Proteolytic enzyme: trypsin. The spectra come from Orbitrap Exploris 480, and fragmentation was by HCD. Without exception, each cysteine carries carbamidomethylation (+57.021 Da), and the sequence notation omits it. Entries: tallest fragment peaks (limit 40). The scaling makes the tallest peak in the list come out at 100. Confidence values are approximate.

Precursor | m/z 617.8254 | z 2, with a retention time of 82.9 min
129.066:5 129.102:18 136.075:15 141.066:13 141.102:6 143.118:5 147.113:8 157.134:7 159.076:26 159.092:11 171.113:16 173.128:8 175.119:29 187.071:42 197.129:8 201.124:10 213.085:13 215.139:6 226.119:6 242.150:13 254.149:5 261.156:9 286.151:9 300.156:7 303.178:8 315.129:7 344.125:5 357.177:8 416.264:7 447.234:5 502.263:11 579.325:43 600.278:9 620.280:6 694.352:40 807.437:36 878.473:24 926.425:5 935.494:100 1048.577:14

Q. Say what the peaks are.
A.
129.066	int(GA)
136.075	Y immonium
143.118	int(IG-28)
159.076	a2
171.113	int(IG)
175.119	y1
187.071	b2
242.150	int(LQ)
286.151	y2-17
300.156	b3
303.178	y2
357.177	b4
416.264	y3
579.325	y4
694.352	y5
807.437	y6
878.473	y7
935.494	y8
1048.577	y9

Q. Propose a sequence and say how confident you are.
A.
1. GEIGALDYLQR (near certain)

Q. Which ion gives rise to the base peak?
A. m/z 935.494 is identified as y8, representing the last 8 residues (GALDYLQR), charge 1+.

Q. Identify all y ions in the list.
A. y1, y2, y3, y4, y5, y6, y7, y8 and y9.

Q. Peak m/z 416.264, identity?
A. The peak at m/z 416.264 is y3: the last 3 residues (LQR), charge 1+.

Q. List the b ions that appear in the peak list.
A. b2, b3 and b4.